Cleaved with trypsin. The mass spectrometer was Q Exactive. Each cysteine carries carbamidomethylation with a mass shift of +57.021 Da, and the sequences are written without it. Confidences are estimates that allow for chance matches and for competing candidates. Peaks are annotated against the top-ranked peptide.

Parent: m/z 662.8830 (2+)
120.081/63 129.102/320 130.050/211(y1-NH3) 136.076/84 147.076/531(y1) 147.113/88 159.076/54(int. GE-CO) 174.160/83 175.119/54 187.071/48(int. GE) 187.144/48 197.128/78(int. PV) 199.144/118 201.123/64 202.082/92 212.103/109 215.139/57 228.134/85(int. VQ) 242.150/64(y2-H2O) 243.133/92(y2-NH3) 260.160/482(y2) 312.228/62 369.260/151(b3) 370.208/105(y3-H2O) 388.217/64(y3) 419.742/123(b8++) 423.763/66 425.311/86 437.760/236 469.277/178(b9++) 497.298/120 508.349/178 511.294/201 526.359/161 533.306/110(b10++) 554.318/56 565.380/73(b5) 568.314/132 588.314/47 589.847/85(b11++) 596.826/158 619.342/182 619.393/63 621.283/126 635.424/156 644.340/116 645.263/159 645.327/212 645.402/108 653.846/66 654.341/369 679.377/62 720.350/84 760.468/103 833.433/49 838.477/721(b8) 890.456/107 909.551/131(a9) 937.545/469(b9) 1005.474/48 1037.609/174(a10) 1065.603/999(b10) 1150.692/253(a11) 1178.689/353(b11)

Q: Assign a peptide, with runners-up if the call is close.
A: VLRPVSGEVQLQ
Probability correct: 0.99